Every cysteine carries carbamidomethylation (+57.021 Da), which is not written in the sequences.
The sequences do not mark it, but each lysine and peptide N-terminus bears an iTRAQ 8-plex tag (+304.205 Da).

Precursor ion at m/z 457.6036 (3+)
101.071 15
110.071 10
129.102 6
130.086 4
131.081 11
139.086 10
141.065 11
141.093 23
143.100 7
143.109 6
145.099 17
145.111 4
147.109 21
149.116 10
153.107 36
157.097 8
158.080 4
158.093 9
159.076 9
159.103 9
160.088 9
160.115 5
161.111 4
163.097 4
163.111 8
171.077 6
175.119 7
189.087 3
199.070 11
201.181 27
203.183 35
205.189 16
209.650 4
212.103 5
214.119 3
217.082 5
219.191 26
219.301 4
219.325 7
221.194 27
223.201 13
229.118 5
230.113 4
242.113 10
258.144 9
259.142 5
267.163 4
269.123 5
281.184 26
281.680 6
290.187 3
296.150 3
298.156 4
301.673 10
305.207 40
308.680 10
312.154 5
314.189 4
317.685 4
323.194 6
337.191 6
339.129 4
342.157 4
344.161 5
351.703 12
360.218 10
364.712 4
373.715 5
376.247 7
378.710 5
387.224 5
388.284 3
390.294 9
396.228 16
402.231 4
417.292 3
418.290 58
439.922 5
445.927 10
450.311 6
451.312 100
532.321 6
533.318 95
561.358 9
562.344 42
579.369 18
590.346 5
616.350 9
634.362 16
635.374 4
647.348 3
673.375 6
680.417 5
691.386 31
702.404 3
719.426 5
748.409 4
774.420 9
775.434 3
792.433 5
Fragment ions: 451.312 is y1 | 579.369 is y2 | 290.187 is y2^2+ | 680.417 is y3 | 418.290 is b1 | 533.318 is b2 | 634.362 is b3 | 691.386 is b4 | 792.433 is b5 | 561.358 is y2-H2O | 562.344 is y2-NH3 | 281.680 is y2-NH3^2+ | 719.426 is y4-H2O | 360.218 is y4-H2O^2+ | 616.350 is b3-H2O | 673.375 is b4-H2O | 774.420 is b5-H2O | 390.294 is a1 | 101.071 is Imm-Q | 305.207 is intact tag
Leading candidate: LDTGTQK [0.90]
Chemical formula: C45[13C]14H103N15[15N]2O19; Matched intensity: 42%; Protein match: Uncharacterized protein (C7M84_000986, A0A423TV32); Position in protein: 117-123; Organism: Penaeus vannamei; Neutral mass: 1369.789 Da

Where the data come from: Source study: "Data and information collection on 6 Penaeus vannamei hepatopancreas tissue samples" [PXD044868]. In terms of species, the sample is from Penaeus vannamei. Conditions of this sample: material: hepatopancreas; treatment: white spot syndrome virus infection; time: 12 h post infection. The proteins were cleaved with trypsin. What were the spectra measured on? Q Exactive HF.